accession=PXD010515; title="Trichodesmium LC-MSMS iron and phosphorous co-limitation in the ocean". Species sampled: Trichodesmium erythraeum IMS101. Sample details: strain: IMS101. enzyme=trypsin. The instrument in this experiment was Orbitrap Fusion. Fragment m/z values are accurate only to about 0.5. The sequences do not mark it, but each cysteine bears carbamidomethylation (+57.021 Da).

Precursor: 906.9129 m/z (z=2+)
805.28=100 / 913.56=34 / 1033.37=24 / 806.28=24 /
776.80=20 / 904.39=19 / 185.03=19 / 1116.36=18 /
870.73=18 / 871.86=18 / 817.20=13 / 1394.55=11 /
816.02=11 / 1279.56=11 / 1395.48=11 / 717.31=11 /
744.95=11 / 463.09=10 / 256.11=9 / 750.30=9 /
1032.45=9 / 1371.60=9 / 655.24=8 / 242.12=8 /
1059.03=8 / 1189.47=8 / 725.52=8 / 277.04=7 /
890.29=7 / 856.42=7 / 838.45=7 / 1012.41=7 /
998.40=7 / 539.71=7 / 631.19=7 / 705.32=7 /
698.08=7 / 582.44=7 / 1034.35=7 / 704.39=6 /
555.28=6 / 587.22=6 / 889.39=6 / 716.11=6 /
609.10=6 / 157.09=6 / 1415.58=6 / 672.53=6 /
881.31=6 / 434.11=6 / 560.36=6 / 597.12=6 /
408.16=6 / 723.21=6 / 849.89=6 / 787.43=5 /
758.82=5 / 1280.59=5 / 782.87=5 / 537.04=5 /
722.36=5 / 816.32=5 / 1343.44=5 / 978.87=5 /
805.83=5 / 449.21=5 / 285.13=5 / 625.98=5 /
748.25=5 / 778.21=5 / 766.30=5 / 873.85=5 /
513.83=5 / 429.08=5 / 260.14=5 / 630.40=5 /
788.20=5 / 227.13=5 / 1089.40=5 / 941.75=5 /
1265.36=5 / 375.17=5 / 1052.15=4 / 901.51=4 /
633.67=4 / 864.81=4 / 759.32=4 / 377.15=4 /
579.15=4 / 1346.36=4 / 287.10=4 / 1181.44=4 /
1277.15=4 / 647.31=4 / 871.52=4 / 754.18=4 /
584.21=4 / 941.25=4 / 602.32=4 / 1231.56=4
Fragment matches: 579.15 y5 | 805.28 y7 | 904.39 y8 | 1033.37 y9 | 1343.44 y11 | 185.03 b2 | 256.11 b3 | 881.31 a8 | 1034.35 y9 isotope
Possible peptides:
- LAAVDYM(ox)EVPEEMGSR (confidence 0.99)
Molecular formula: C76H121N19O28S2 | Monoisotopic mass: 1811.8070 Da | Protein match: DSH-like (Tery_3461, Q10YX1) | Residues: 614-629 | Taxon: Trichodesmium erythraeum | Measured neutral mass: 1811.811 Da